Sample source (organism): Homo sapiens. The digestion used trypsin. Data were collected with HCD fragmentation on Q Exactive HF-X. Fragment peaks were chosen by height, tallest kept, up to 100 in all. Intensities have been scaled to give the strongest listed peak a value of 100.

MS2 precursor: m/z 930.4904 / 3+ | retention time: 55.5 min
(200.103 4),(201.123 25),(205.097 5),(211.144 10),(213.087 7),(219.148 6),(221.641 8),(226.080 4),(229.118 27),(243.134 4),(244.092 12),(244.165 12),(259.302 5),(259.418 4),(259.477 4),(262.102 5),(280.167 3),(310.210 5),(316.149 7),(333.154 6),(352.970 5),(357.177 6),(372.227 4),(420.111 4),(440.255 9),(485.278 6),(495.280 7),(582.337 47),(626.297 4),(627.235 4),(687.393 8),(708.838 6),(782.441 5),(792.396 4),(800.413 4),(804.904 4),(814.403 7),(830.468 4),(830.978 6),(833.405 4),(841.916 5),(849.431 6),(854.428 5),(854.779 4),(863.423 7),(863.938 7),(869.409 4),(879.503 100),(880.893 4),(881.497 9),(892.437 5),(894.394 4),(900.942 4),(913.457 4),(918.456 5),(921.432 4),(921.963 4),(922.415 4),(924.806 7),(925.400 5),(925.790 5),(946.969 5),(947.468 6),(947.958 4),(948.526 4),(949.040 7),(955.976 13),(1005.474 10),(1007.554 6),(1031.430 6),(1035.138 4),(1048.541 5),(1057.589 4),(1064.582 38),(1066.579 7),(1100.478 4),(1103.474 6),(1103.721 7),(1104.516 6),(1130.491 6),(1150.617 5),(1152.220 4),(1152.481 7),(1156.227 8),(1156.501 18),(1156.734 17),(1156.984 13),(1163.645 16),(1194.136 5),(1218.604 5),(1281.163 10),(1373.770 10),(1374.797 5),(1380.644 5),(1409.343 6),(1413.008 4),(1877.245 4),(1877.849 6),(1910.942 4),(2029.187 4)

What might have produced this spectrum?
VESSSGEAFHVGKTPIVGQPSIPGGPVR, near certain, 99%

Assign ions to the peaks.
201.123 = a2, 211.144 = int(PI), 229.118 = b2, 244.092 = int(SSS-H2O), 262.102 = int(SSS), 310.210 = int(PIV), 316.149 = b3, 440.255 = y9++, 485.278 = y5, 495.280 = y10-H2O++, 582.337 = y6, 687.393 = y14++, 708.838 = b14++, 782.441 = y8, 804.904 = b16-H2O++, 830.468 = y17++, 854.428 = b17-H2O++, 863.423 = b17++, 879.503 = y9, 894.394 = b9, 924.806 = p-NH3+++, 946.969 = b19-H2O++, 947.468 = b19-NH3++, 948.526 = y19++, 955.976 = b19++, 1007.554 = y10, 1031.430 = b10, 1057.589 = y21++, 1064.582 = y11, 1130.491 = b11, 1150.617 = y23++, 1163.645 = y12, 1194.136 = y24++, 1281.163 = y26++, 1373.770 = y14, 1910.942 = b19

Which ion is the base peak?
The peak at m/z 879.503 comes from y9, that is, the last 9 residues (PSIPGGPVR), charge 1+.

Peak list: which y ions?
y5, y6, y8, y9, y10, y11, y12, y14, y17, y19, y21, y23, y24 and y26.

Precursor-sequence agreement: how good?
Error -0.5 ppm vs. calculated m/z 930.4909.

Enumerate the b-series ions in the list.
b2, b3, b9, b10, b11, b14, b17 and b19.